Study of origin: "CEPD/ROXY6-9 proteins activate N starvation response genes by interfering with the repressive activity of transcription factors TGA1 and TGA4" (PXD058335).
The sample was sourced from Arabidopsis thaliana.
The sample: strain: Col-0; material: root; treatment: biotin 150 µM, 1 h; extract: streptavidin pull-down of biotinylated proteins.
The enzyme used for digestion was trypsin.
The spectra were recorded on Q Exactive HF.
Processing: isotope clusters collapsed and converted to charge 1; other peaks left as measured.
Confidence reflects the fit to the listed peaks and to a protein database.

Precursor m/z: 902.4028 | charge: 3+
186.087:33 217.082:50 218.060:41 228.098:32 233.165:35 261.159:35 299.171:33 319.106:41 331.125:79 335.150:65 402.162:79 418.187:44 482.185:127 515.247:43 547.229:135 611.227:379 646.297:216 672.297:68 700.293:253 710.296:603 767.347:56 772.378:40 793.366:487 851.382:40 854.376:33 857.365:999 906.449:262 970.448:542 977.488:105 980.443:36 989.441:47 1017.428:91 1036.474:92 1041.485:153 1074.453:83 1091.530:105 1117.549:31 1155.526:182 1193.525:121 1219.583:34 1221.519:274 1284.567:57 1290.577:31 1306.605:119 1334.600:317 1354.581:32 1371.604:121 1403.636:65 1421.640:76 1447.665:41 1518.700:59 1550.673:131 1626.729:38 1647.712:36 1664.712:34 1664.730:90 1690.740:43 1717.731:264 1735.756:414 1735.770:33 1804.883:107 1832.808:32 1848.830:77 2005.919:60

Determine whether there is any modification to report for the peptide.
Yes. To be listed: carbamidomethylation on C2, oxidation on M21 and carbamidomethylation on C22.

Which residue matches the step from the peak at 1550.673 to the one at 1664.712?
Here the gap is 114.039, a match for asparagine (N) with its residue mass of 114.043.

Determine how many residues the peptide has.
23 residues in total.

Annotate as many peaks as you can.
y2 (335.150); y3 (482.185); y4 (611.227); y5 (710.296); y6 (857.365); y7 (970.448); y8 (1041.485); y9 (1155.526); y10 (1284.567); y11 (1371.604); y17 (2005.919); b2 (218.060); b3 (319.106); b6 (700.293); b9 (1017.428); b10 (1074.453); b11 (1221.519); b12 (1334.600); b13 (1421.640); b14 (1550.673); b15 (1664.712); b16 (1735.756); b17 (1848.830); y3-CH4SO (418.187); y4-CH4SO (547.229); y5-CH4SO (646.297); y6-CH4SO (793.366); y7-CH4SO (906.449); y8-CH4SO (977.488); y9-CH4SO (1091.530); y11-NH3 (1354.581); b13-H2O (1403.636); b16-H2O (1717.731); a6 (672.297); a11 (1193.525); a12 (1306.605); NA internal (186.087); SE internal (217.082); FL-CO internal (233.165); FL internal (261.159); NAL internal (299.171); SEN internal (331.125); SENA internal (402.162)

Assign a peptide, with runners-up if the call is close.
GC[Carbamidomethyl]TMLHPGYGFLSENALFVEM[Oxidation]C[Carbamidomethyl]R (0.99)

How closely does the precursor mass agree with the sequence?
Calculated m/z 902.4042 implies an error of -1.5 ppm.

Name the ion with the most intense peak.
At m/z 857.365 the ion is y6, which denotes the last 6 residues (FVEMCR), charge 1+.

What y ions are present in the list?
y2, y3, y4, y5, y6, y7, y8, y9, y10, y11 and y17.

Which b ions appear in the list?
b2, b3, b6, b9, b10, b11, b12, b13, b14, b15, b16 and b17.